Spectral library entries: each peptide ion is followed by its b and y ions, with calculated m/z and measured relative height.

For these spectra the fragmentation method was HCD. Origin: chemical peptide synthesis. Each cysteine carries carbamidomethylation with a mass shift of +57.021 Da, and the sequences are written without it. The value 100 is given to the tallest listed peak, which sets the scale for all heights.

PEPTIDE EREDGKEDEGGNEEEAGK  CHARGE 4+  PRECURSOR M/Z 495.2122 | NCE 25
852.335=5 "b15²⁺"
787.814=15 "b14²⁺"
776.342=5 "y7"
723.292=58 "b13²⁺"
662.299=38 "y6"
658.771=78 "b12²⁺"
601.750=49 "b11²⁺"
587.242=6 "b5"
573.239=28 "b10²⁺"
544.728=31 "b9²⁺"
533.257=80 "y5"
530.221=13 "b4"
482.531=12 "b13³⁺"
480.207=16 "b8²⁺"
422.693=5 "b7²⁺"
404.214=100 "y4"
388.675=11 "y7²⁺"
382.495=12 "b10³⁺"
331.653=4 "y6²⁺"
286.151=3 "b2"
275.171=62 "y3"
204.134=38 "y2"
147.113=12 "y1"

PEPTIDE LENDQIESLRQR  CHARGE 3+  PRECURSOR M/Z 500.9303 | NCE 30
694.350=53 "y11²⁺"
629.829=100 "y10²⁺"
572.807=12 "y9²⁺"
515.294=20 "y8²⁺"
451.264=6 "y7²⁺"
394.722=4 "y6²⁺"
330.201=3 "y5²⁺"
243.134=12 "b2"
175.119=3 "y1"

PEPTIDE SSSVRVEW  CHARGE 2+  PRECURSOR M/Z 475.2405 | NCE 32
862.442=19 "y7"
775.410=100 "y6"
745.384=32 "b7"
688.378=23 "y5"
616.341=5 "b6"
589.309=26 "y4"
517.273=12 "b5"
334.140=1 "y2"
205.097=25 "y1"
175.071=22 "b2"

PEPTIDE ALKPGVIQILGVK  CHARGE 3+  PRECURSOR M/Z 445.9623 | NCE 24
1023.656=6 "y10"
926.603=2 "y9"
920.593=3 "b9"
807.509=14 "b8"
770.513=13 "y7"
679.450=20 "b7"
657.429=72 "y6"
632.921=5 "y12²⁺"
576.379=49 "y11²⁺"
566.366=100 "b6"
529.371=61 "y5"
512.332=17 "y10²⁺"
467.298=5 "b5"
416.287=34 "y4"
410.276=1 "b4"
404.258=8 "b8²⁺"
385.760=11 "y7²⁺"
340.229=4 "b7²⁺"
329.218=4 "y6²⁺"
313.223=2 "b3"
303.203=24 "y3"
283.687=3 "b6²⁺"
265.189=3 "y5²⁺"
246.181=3 "y2"
185.128=12 "b2"
147.113=9 "y1"